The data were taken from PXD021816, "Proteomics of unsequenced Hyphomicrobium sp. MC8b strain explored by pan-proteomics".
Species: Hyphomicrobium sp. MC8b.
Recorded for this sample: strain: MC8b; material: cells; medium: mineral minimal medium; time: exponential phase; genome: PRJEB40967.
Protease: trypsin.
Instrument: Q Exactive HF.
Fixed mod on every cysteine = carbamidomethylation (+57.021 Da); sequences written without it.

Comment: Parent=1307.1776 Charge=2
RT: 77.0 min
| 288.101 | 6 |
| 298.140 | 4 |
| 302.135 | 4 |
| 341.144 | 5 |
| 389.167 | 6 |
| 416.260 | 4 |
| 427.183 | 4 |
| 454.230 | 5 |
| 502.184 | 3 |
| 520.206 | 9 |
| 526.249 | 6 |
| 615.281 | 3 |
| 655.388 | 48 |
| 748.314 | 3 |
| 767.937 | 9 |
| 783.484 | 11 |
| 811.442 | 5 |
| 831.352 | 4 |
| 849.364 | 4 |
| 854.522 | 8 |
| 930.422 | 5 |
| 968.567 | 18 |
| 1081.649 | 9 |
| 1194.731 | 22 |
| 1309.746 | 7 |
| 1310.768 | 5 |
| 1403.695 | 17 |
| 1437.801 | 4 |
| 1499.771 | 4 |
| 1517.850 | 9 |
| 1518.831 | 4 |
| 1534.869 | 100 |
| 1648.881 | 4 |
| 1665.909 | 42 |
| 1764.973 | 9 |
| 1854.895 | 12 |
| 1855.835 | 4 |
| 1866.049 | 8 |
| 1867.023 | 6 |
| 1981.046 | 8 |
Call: MSSVDIDTVMPQDLINAKPAAAAVR
Est. probability: 99%
Modifications: none; Explained intensity: 84%; Cleavages seen: 15 of 24; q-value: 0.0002
What each peak is:
| 288.101 | 6 | [b3-H2O]
| 298.140 | 4 | [?]
| 302.135 | 4 | [internal SVD]
| 341.144 | 5 | [internal PQD]
| 389.167 | 6 | [internal SSVD]
| 416.260 | 4 | [y4]
| 427.183 | 4 | [?]
| 454.230 | 5 | [internal PQDL]
| 502.184 | 3 | [?]
| 520.206 | 9 | [b5]
| 526.249 | 6 | [?]
| 615.281 | 3 | [b6-H2O]
| 655.388 | 48 | [y7]
| 748.314 | 3 | [b7]
| 767.937 | 9 | [y15++]
| 783.484 | 11 | [y8]
| 811.442 | 5 | [?]
| 831.352 | 4 | [b8-H2O]
| 849.364 | 4 | [b8]
| 854.522 | 8 | [y9]
| 930.422 | 5 | [b9-H2O]
| 968.567 | 18 | [y10]
| 1081.649 | 9 | [y11]
| 1194.731 | 22 | [y12]
| 1309.746 | 7 | [y13]
| 1310.768 | 5 | [?]
| 1403.695 | 17 | [?]
| 1437.801 | 4 | [y14]
| 1499.771 | 4 | [?]
| 1517.850 | 9 | [y15-NH3]
| 1518.831 | 4 | [?]
| 1534.869 | 100 | [y15]
| 1648.881 | 4 | [y16-NH3]
| 1665.909 | 42 | [y16]
| 1764.973 | 9 | [y17]
| 1854.895 | 12 | [?]
| 1855.835 | 4 | [?]
| 1866.049 | 8 | [y18]
| 1867.023 | 6 | [?]
| 1981.046 | 8 | [y19]